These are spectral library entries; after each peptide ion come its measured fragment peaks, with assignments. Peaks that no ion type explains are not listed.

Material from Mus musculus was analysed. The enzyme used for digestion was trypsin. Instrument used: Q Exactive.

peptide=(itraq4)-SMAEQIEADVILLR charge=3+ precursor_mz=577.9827
m=101.071 h=17.9 (imm(Q)); m=102.055 h=30.5 (imm(E))
m=145.108 h=58.5 (cleaved tag); m=175.119 h=74.7 (y1+)
m=232.141 h=30.9 (b1+); m=271.176 h=12.9 (y2-NH3+)
m=288.203 h=15.4 (y2+); m=363.180 h=18.0 (b2+)
m=401.286 h=20.4 (y3+); m=434.220 h=36.2 (b3+)
m=514.371 h=41.7 (y4+); m=535.265 h=12.0 (a4+)
m=563.261 h=64.6 (b4+); m=613.439 h=42.9 (y5+)
m=691.321 h=100.0 (b5+); m=728.466 h=38.0 (y6+)
m=799.503 h=69.2 (y7+); m=804.404 h=17.5 (b6+)
m=928.547 h=48.5 (y8+)
ID confidence: high, 99%

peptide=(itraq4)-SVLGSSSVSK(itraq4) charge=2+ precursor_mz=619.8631
m=145.108 h=44.8 (cleaved tag); m=187.107 h=3.7 (int SV)
m=204.146 h=21.2 (a1+); m=232.141 h=80.1 (b1+)
m=291.214 h=66.2 (y1+); m=303.214 h=29.3 (a2+)
m=313.199 h=9.5 (b2-H2O+); m=331.209 h=67.6 (b2+)
m=360.236 h=9.2 (y2-H2O+); m=378.247 h=100.0 (y2+)
m=416.299 h=19.8 (a3+); m=444.294 h=35.7 (b3+)
m=477.314 h=20.1 (y3+); m=501.315 h=15.7 (b4+)
m=564.347 h=23.2 (y4+); m=570.338 h=7.1 (b5-H2O+)
m=588.347 h=6.9 (b5+); m=610.864 h=6.9 (p-H2O++)
m=651.381 h=24.9 (y5+); m=657.367 h=5.4 (b6-H2O+)
m=675.381 h=4.5 (b6+); m=720.402 h=4.8 (y6-H2O+)
m=738.412 h=24.9 (y6+); m=744.399 h=10.8 (b7-H2O+)
m=777.423 h=9.4 (y7-H2O+); m=795.433 h=91.2 (y7+)
m=843.471 h=6.5 (b8-H2O+); m=890.506 h=6.3 (y8-H2O+)
m=908.517 h=51.7 (y8+); m=1007.587 h=19.0 (y9+)
ID confidence: high, 99%

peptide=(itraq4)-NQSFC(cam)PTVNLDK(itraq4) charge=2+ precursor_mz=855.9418
m=120.081 h=5.3 (imm(F)); m=133.043 h=6.2 (imm(C(cam)))
m=145.108 h=23.3 (cleaved tag); m=171.112 h=3.6 (int PT-CO)
m=181.097 h=4.6 (int PT-H2O); m=199.108 h=4.6 (int PT)
m=231.157 h=5.5 (a1+); m=259.152 h=29.8 (b1+)
m=291.215 h=100.0 (y1+); m=308.106 h=4.0 (int FC(cam))
m=341.127 h=6.1 (int C(cam)PT-H2O); m=359.138 h=6.5 (int C(cam)PT)
m=359.215 h=7.6 (a2+); m=387.211 h=20.4 (b2+)
m=406.241 h=23.6 (y2+); m=412.220 h=7.2 (int PTVN)
m=446.249 h=7.7 (a3+); m=456.233 h=22.8 (b3-H2O+)
m=474.240 h=19.1 (b3+); m=519.326 h=17.0 (y3+)
m=525.304 h=4.3 (int PTVNL); m=593.316 h=10.5 (a4+)
m=603.300 h=15.6 (b4-H2O+); m=616.342 h=5.1 (y4-NH3+)
m=621.311 h=14.4 (b4+); m=633.369 h=31.8 (y4+)
m=640.329 h=5.3 (int PTVNLD); m=732.437 h=10.4 (y5+)
m=753.347 h=10.0 (a5+); m=764.314 h=3.0 (b5-NH3+)
m=781.342 h=14.0 (b5+); m=833.489 h=4.4 (y6+)
m=912.524 h=3.7 (y7-H2O+); m=913.517 h=4.4 (y7-NH3+)
m=930.538 h=30.4 (y7+); m=961.432 h=4.3 (b7-H2O+)
m=1073.542 h=2.9 (y8-NH3+); m=1090.569 h=8.3 (y8+)
m=1237.636 h=3.6 (y9+)
ID confidence: high, 99%

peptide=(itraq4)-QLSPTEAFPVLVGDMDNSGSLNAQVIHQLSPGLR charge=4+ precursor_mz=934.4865
m=110.071 h=11.3 (imm(H)); m=120.081 h=76.8 (imm(F))
m=145.109 h=16.3 (cleaved tag); m=169.133 h=50.2 (int PV-CO)
m=175.119 h=26.9 (y1+); m=181.097 h=12.3 (int PT-H2O)
m=197.128 h=53.8 (int PV); m=199.108 h=10.8 (int PT)
m=273.168 h=13.4 (b1+); m=298.176 h=9.5 (int LSP)
m=310.212 h=30.8 (int PVL); m=386.251 h=12.8 (b2+)
m=425.250 h=11.7 (y4-NH3+); m=442.277 h=40.1 (y4+)
m=455.273 h=36.6 (b3-H2O+); m=466.301 h=10.6 (int PVLVG)
m=473.284 h=57.2 (b3+); m=529.310 h=36.0 (y5+)
m=642.393 h=21.4 (y6+); m=653.373 h=18.3 (b5-H2O+)
m=770.451 h=28.0 (y7+); m=800.425 h=53.7 (b6+)
m=871.464 h=100.0 (b7+); m=907.510 h=59.1 (y8+)
m=990.541 h=13.7 (a8+); m=1018.531 h=69.6 (b8+)
m=1020.600 h=40.0 (y9+); m=1119.666 h=16.2 (y10+)
m=1214.652 h=8.8 (b10+); m=1247.727 h=14.5 (y11+)
m=1318.760 h=11.8 (y12+); m=1432.805 h=14.9 (y13+)
ID confidence: high, 99%

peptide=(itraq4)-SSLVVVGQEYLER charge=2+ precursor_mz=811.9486
m=136.076 h=23.9 (imm(Y)); m=145.109 h=50.8 (cleaved tag)
m=158.092 h=11.1 (y1-NH3+); m=175.119 h=74.2 (y1+)
m=186.087 h=7.9 (int GQ); m=204.147 h=7.7 (a1+)
m=232.141 h=18.8 (b1+); m=243.134 h=7.9 (int LE)
m=287.135 h=6.2 (y2-NH3+); m=291.179 h=6.7 (a2+)
m=301.163 h=7.0 (b2-H2O+); m=304.162 h=6.8 (y2+)
m=315.131 h=12.5 (int GQE); m=319.173 h=41.7 (b2+)
m=404.263 h=48.3 (a3+); m=406.195 h=6.1 (int EYL)
m=414.248 h=19.1 (b3-H2O+); m=432.258 h=100.0 (b3+)
m=503.331 h=14.5 (a4+); m=531.326 h=74.6 (b4+)
m=580.310 h=25.0 (y4+); m=630.396 h=30.7 (b5+)
m=837.415 h=7.7 (y6+); m=894.432 h=63.2 (y7+)
m=993.500 h=57.2 (y8+); m=1092.571 h=67.6 (y9+)
m=1191.639 h=36.1 (y10+); m=1304.719 h=8.7 (y11+)
m=1391.751 h=22.6 (y12+)
ID confidence: high, 99%